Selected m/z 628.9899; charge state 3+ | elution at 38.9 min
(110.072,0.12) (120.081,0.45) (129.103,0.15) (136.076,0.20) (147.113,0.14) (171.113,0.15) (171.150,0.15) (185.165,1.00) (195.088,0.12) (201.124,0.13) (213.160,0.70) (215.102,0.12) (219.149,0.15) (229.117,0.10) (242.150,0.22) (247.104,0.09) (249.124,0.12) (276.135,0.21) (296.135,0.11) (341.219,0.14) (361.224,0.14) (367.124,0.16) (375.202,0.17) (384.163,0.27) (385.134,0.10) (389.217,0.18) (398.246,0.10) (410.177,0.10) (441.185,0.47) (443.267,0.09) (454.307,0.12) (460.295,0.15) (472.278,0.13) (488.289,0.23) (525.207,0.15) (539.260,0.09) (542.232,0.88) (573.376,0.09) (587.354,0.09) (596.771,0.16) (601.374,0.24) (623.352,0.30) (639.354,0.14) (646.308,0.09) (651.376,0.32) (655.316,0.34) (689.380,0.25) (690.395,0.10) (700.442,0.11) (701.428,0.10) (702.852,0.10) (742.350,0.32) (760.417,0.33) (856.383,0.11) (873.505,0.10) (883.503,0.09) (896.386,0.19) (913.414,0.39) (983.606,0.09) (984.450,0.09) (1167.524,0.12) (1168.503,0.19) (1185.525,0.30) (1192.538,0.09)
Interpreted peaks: 247.10 y2, 384.16 y3, 441.19 y4, 542.23 y5, 655.32 y6, 742.35 y7, 913.41 y9, 984.45 y10, 1185.53 y13, 213.16 b2, 454.31 b5, 601.37 b6, 700.44 b7, 525.21 y5-NH3, 896.39 y9-NH3, 1167.52 y13-H2O, 1168.50 y13-NH3, 883.50 b10-H2O, 185.17 a2, 573.38 a6, 171.11 LG internal, 195.09 GH internal, 201.12 SL internal, 242.15 LGA internal, 276.14 GAF internal, 296.14 TGH internal, 341.22 VLGA internal, 375.20 GAFV internal, 389.22 LGAF internal, 410.18 TGHN internal, 110.07 Imm-H, 120.08 Imm-F
Best candidate: LVLGAFVGGSAGNSLTGHNN (prob. 0.99)
Modifications: none; Chemical formula: C81H129N25O27; Theoretical neutral mass: 1883.9490 Da; Order not shown by the fragments: L1-V2, L3-A5, G8-S10, G12-N13

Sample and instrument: The sample comes from Homo sapiens. Tandem mass spectra were obtained by HCD.